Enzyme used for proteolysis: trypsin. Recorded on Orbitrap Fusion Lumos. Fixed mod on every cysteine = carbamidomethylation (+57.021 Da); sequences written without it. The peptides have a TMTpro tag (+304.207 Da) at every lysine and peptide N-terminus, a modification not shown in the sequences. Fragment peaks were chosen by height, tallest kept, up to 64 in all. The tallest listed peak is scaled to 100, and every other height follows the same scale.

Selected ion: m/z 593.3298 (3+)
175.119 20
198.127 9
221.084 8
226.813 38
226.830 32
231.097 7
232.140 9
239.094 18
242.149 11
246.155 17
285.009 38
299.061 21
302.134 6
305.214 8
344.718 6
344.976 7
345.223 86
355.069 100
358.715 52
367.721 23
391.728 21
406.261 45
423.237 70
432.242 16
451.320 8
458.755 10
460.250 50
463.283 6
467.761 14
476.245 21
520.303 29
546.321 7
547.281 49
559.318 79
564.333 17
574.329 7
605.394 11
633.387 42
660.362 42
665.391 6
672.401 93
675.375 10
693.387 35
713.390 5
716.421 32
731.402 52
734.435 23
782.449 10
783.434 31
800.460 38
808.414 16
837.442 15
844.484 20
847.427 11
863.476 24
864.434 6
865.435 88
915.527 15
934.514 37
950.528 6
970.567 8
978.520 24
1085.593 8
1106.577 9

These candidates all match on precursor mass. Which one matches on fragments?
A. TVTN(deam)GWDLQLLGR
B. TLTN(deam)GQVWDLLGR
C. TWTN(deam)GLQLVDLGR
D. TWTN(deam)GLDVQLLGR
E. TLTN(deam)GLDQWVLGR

C: TWTN(deam)GLQLVDLGR.

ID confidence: very strong
Ions assigned: {"y1": 175.119, "y2": 232.140, "int. LQ": 242.149, "whole tag": 305.214, "y3": 345.223, "y7-H2O(2+)": 391.728, "b1": 406.261, "y4": 460.250, "y5": 559.318, "b2-H2O": 574.329, "a3": 665.391, "y6": 672.401, "b3-H2O": 675.375, "b3": 693.387, "y7-H2O": 782.449, "y7-NH3": 783.434, "y7": 800.460, "b4": 808.414, "a5": 837.442, "b5-H2O": 847.427, "b5": 865.435, "a6": 950.528, "y9": 970.567, "b6": 978.520, "y10": 1085.593, "b7": 1106.577}